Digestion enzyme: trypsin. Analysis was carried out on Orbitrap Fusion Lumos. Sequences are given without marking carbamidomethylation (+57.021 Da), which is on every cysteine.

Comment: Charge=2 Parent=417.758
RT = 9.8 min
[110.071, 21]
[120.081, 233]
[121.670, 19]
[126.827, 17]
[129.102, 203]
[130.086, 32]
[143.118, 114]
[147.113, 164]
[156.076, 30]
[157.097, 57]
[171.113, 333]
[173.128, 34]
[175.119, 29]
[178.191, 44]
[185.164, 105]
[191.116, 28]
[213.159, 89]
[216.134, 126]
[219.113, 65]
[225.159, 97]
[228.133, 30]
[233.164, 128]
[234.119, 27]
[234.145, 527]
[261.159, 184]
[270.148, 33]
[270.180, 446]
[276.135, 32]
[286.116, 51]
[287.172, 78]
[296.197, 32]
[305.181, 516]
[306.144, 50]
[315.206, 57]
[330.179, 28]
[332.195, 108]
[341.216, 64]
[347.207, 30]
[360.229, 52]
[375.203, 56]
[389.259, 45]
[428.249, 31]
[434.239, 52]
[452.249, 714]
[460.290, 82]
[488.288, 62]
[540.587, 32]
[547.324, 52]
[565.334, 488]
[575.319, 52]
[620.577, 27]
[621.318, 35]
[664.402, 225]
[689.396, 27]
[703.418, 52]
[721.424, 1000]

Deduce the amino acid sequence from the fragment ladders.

The precursor ion (m/z 417.758, charge 2+) has a neutral mass of 833.501 Da.

Reading the y ions from the C-terminus, with water plus a proton (19.018) as the start:
y1 147.113: +128.095 = K
y2 234.145: +87.032 = S
y3 305.181: +71.036 = A
y4 452.249: +147.068 = F
y5 565.334: +113.085 = L/I
y6 664.402: +99.068 = V
y7 721.424: +57.022 = G
Step from the final y ion to the whole peptide (MH+): 113.08 = L/I

b ions, from the N-terminus, starting at a proton (1.007):
b2 171.113: +170.106 = a mass that would fit A + V, or G + L/I
b3 270.180: +99.067 = V

The peptide that matches is IGVLFASK, with a calculated mass of 833.501 Da. The mass differences alone cannot distinguish L from I.

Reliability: 99%
Assignments: y(1) (147.113) | y(2) (234.145) | y(3) (305.181) | y(4) (452.249) | y(5) (565.334) | y(6) (664.402) | y(7) (721.424) | b(2) (171.113) | b(3) (270.180) | y(1)-18 (129.102) | y(1)-17 (130.086) | y(2)-18 (216.134) | y(3)-18 (287.172) | y(4)-18 (434.239) | y(5)-18 (547.324) | y(7)-18 (703.418) | a(2) (143.118) | GV internal (157.097) | VL-28 internal (185.164) | FA-28 internal (191.116) | VL internal (213.159) | FA internal (219.113) | LF-28 internal (233.164) | LF internal (261.159) | FAS internal (306.144) | LFA internal (332.195) | VLF internal (360.229) | imm. F (120.081)